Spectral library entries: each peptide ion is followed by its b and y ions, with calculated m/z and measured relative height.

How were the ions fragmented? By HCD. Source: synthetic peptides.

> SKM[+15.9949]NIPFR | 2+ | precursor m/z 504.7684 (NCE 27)
175.119,11.00 y1+
216.134,60.99 b2+
322.187,3.00 y2+
363.170,8.00 b3+
397.205,4.00 y6++
419.240,100.00 y3+
461.252,21.00 y7++
477.213,4.00 b4+
532.324,13.00 y4+
590.297,23.00 b5+
646.367,45.00 y5+
687.349,1.00 b6+
793.403,83.01 y6+
834.418,2.00 b7+

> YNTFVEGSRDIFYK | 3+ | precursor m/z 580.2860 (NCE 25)
147.113,5.00 y1+
278.114,24.00 b2+
310.176,6.00 y2+
379.161,5.00 b3+
457.245,2.00 y3+
493.259,8.00 y8++
557.780,13.00 y9++
570.329,4.00 y4+
607.314,36.01 y10++
680.848,38.99 y11++
731.372,100.00 y12++
788.394,37.99 y13++
985.510,1.00 y8+
1114.553,2.00 y9+
1213.621,2.00 y10+

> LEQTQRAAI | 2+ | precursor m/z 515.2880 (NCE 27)
132.102,14.00 y1+
203.139,9.00 y2+
243.134,56.98 b2+
371.193,11.00 b3+
378.704,10.00 b6++
394.225,12.00 y7++
414.222,17.00 b7++
430.277,12.00 y4+
449.741,15.00 b8++
458.746,4.00 y8++
472.240,4.00 b4+
558.336,21.00 y5+
659.383,58.98 y6+
756.400,5.00 b6+
787.442,100.00 y7+
827.437,10.00 b7+
898.474,23.00 b8+
916.485,26.00 y8+

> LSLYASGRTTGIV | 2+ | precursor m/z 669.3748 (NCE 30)
118.086,8.00 y1+
201.123,31.01 b2+
231.170,4.00 y2+
314.207,12.00 b3+
477.271,5.00 b4+
490.287,1.00 y5+
512.775,2.00 y10++
548.308,1.00 b5+
554.293,3.00 b11++
569.317,1.00 y11++
646.388,2.00 y6+
703.410,26.00 y7+
790.442,71.00 y8+
848.462,2.00 b8+
861.479,100.00 y9+
949.510,4.00 b9+
1024.542,75.00 y10+
1050.558,5.00 b10+
1107.579,28.00 b11+
1137.626,17.00 y11+
1220.663,5.00 b12+
1224.658,12.00 y12+

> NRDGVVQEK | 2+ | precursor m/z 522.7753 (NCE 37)
147.113,54.00 y1+
271.151,8.00 b2+
271.638,2.00 b5++
276.155,26.00 y2+
321.172,4.00 b6++
404.214,10.00 y3+
443.200,12.00 b4+
465.754,2.00 y8++
503.282,8.00 y4+
542.268,93.99 b5+
641.337,100.00 b6+
659.372,10.00 y6+
769.395,60.01 b7+
774.399,4.00 y7+
898.438,29.00 b8+

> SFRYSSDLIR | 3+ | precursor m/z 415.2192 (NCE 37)
175.119,97.02 y1+
196.108,4.00 b3++
201.147,2.00 y3++
235.108,8.00 b2+
288.203,77.00 y2+
321.156,1.00 b5++
391.209,40.99 b3+
401.287,100.00 y3+
505.275,18.99 y8++
516.314,49.00 y4+
554.272,10.00 b4+
578.809,17.00 y9++
603.346,30.00 y5+
641.304,10.00 b5+
690.378,12.00 y6+
728.336,3.00 b6+
843.363,18.01 b7+
853.441,11.00 y7+

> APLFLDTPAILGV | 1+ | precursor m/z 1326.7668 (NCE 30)
169.097,50.54 b2+
282.181,100.00 b3+
429.250,29.66 b4+
542.334,46.14 b5+
569.366,39.55 y6+
657.361,83.50 b6+
758.408,63.72 b7+
926.498,28.56 b9+
1039.582,36.25 b10+
1209.688,26.37 b12+

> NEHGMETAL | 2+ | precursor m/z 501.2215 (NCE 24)
132.102,96.00 y1+
203.139,41.99 y2+
244.093,7.00 b2+
304.187,6.00 y3+
349.632,3.00 b6++
400.156,20.00 b7++
435.674,23.00 b8++
569.214,8.00 b5+
698.256,29.00 b6+
799.304,56.98 b7+
870.341,100.00 b8+

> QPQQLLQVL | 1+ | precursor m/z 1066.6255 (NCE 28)
226.119,9.09 b2+
354.177,90.92 b3+
359.229,4.54 y3+
482.236,31.81 b4+
595.320,63.62 b5+
708.404,100.00 b6+
713.456,9.09 y6+
836.462,63.62 b7+
841.514,9.09 y7+
935.531,81.84 b8+
938.567,9.09 y8+

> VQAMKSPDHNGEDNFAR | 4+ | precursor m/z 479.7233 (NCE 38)
175.119,100.00 y1+
228.134,52.00 b2+
246.156,89.01 y2+
299.171,31.01 b3+
393.224,56.01 y3+
507.267,58.98 y4+
530.234,21.00 y9++
581.258,5.00 b16+++
622.294,26.00 y5+
636.274,16.00 y11++
679.790,14.00 y12++
743.837,5.00 y13++
751.337,4.00 y6+
808.358,39.99 y7+
809.357,18.01 y14++
922.401,37.99 y8+
1059.460,12.00 y9+

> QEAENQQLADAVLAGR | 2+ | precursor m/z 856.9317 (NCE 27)
175.119,6.00 y1+
232.140,47.00 y2+
258.108,30.00 b2+
303.178,54.00 y3+
329.146,21.00 b3+
416.262,74.02 y4+
458.188,13.00 b4+
515.330,24.00 y5+
572.231,13.00 b5+
586.367,39.99 y6+
628.341,4.00 y12++
692.863,1.00 y13++
700.290,12.00 b6+
701.394,52.00 y7+
728.381,5.00 y14++
772.431,100.00 y8+
828.348,7.00 b7+
885.515,85.99 y9+
941.432,6.00 b8+
1012.469,3.00 b9+
1013.574,62.99 y10+
1127.496,4.00 b10+
1141.632,28.00 y11+
1198.533,3.00 b11+
1255.675,37.01 y12+
1297.602,5.00 b12+
1384.718,20.00 y13+
1410.686,3.00 b13+
1455.755,27.00 y14+
1481.723,2.00 b14+
1584.798,1.00 y15+

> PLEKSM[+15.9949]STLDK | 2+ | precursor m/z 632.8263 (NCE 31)
147.113,43.99 y1+
211.144,87.99 b2+
262.140,60.01 y2+
340.187,62.99 b3+
375.224,18.01 y3+
463.237,12.00 y8++
468.282,18.99 b4+
476.271,11.00 y4+
527.758,30.00 y9++
555.314,8.00 b5+
559.774,18.99 b10++
563.304,15.00 y5+
584.300,58.98 y10++
702.349,3.00 b6+
710.339,12.00 y6+
789.381,2.00 b7+
797.371,68.02 y7+
925.466,54.00 y8+
1003.513,15.00 b9+
1054.509,100.00 y9+
1118.540,18.01 b10+
1167.593,22.00 y10+